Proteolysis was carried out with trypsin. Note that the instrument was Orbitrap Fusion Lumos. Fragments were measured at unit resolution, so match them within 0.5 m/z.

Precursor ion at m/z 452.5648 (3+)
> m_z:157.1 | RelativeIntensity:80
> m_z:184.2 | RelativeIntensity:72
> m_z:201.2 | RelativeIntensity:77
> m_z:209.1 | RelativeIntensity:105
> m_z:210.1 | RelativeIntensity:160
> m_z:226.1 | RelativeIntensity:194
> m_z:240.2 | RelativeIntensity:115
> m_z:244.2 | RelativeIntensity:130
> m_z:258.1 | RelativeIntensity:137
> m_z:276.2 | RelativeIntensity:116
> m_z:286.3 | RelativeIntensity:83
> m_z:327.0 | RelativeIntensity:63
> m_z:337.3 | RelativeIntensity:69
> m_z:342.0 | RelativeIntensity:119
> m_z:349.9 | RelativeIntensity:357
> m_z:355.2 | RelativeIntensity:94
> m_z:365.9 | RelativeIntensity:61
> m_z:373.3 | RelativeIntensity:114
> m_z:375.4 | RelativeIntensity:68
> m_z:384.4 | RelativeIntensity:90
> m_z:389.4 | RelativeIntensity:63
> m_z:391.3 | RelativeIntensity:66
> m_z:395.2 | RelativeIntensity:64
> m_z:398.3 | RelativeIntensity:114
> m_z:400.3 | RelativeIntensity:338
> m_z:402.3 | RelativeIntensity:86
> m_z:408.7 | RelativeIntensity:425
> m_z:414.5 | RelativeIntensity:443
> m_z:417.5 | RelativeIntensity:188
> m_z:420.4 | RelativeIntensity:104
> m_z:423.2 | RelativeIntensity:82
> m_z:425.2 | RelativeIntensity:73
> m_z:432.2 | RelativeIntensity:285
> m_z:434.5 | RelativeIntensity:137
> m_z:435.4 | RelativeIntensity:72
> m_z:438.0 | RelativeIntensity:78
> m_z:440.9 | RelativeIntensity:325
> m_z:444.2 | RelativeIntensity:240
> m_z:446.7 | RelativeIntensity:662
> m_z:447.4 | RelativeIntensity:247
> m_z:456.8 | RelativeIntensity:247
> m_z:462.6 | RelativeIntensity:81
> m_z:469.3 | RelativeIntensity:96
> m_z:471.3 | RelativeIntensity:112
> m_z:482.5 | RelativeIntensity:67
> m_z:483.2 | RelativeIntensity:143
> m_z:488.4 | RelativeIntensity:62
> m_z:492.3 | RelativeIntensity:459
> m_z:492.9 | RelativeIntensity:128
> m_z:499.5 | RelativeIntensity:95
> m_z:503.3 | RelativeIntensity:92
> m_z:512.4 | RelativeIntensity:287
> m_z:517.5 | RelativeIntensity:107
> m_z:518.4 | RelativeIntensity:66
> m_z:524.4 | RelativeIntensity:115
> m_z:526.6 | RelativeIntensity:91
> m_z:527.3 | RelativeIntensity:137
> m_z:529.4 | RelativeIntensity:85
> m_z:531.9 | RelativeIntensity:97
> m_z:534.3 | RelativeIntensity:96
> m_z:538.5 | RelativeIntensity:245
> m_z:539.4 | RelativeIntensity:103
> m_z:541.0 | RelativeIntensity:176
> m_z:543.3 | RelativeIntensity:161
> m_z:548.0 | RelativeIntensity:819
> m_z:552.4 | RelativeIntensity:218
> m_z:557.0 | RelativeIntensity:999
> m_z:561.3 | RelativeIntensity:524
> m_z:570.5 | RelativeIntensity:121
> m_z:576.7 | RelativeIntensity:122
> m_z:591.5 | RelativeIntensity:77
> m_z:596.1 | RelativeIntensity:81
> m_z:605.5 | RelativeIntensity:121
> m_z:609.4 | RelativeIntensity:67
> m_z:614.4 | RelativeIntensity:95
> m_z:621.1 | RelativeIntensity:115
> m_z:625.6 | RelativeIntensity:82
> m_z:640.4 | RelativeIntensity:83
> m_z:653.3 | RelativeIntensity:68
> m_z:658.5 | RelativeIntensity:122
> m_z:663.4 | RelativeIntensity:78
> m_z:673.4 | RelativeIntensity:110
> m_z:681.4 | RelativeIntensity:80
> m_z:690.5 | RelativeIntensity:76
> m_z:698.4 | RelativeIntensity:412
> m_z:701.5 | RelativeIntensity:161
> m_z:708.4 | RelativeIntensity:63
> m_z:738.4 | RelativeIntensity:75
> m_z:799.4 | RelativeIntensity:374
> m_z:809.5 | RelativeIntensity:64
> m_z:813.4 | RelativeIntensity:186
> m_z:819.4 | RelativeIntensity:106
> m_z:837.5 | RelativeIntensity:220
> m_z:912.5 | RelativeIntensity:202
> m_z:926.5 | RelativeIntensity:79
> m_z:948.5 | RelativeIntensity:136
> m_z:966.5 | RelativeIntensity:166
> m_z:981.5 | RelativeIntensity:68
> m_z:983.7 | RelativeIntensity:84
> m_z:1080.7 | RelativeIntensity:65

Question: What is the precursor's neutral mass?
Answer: The neutral mass is 1354.673 Da, from (m/z − 1.00728) × 3.

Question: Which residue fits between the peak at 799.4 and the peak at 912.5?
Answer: A difference of 113.1 is observed; it matches leucine or isoleucine (L/I), residue mass 113.1.

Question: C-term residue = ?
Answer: Lysine, K.

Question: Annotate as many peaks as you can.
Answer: 276.2 (y2+ +EK) | 375.4 (y3+ +V) | 432.2 (y4+ +G) | 561.3 (y5+ +E) | 698.4 (y6+ +H) | 349.9 (y6++) | 799.4 (y7+ +T) | 400.3 (y7++) | 912.5 (y8+ +L) | 456.8 (y8++) | 983.7 (y9+ +A) | 492.3 (y9++) | 557.0 (y10++ +E) | 621.1 (y11++ +K) | 414.5 (y11+++) | 244.2 (b2+ +DK) | 444.2 (b4+ +EA) | 398.3 (b7++ +LTH) | 981.5 (b9+ +EG) | 1080.7 (b10+ +V) | 541.0 (b10++) | 605.5 (b11++ +E) | 543.3 (y5-H2O+) | 681.4 (y6-NH3+) | 391.3 (y7-H2O++) | 966.5 (y9-NH3+) | 548.0 (y10-H2O++) | 226.1 (b2-H2O+) | 446.7 (p-H2O+++)

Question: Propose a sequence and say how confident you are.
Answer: DKEALTHEGVEK
ID confidence: 99%